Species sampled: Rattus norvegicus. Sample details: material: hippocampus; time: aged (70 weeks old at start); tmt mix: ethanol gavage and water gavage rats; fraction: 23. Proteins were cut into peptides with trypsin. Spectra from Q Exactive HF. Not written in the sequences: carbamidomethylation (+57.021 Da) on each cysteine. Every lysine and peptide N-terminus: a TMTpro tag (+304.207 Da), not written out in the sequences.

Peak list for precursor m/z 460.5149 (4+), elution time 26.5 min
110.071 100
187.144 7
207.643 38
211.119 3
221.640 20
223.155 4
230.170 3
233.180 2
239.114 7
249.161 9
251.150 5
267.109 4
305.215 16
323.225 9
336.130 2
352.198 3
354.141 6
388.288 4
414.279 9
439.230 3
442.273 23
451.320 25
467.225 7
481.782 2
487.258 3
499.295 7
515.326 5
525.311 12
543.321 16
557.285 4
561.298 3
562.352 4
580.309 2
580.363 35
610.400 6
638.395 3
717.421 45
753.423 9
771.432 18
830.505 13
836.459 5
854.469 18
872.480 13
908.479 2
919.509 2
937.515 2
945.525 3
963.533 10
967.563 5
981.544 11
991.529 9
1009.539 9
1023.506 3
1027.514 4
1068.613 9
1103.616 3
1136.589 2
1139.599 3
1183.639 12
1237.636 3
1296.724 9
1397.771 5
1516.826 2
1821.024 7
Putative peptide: HTLDTHLHEK
Assignment confidence: 99%
Competing matches: none
Modifications: only the fixed ones; Calculated mass: 1838.0296 Da; Mass error: +0.5 ppm; Cleavages seen: 9 of 9; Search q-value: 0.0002; Protein: Similar to A-kinase anchor protein 11 (Protein kinase A-anchoring protein 11) (PRKA11) (A kinase anchor protein 220 kDa) (AKAP 220) (HAKAP220) (Akap11, A6HTX6); Residues: 157-166; Observed mass: 1838.030 Da; Residues whose order the peaks leave open: none
Assigned peaks:
immonium H: 110.071
TH-CO internal: 211.119
b1++: 221.640
HL-CO internal: 223.155
TH internal: 239.114
HL internal: 251.150
HE internal: 267.109
whole tag: 305.215
DTH-H2O internal: 336.130
THL internal: 352.198
DTH internal: 354.141
a1+: 414.279
b1+: 442.273
y1+: 451.320
LDTH internal: 467.225
a2+: 515.326
b2-H2O+: 525.311
b2+: 543.321
y2-H2O+: 562.352
y2+: 580.363
b3-H2O+: 638.395
y3+: 717.421
b4-H2O+: 753.423
b4+: 771.432
y4+: 830.505
b5-H2O+: 854.469
b5+: 872.480
y5+: 967.563
a6+: 981.544
b6-H2O+: 991.529
b6+: 1009.539
y6+: 1068.613
y7+: 1183.639
y8+: 1296.724
y9+: 1397.771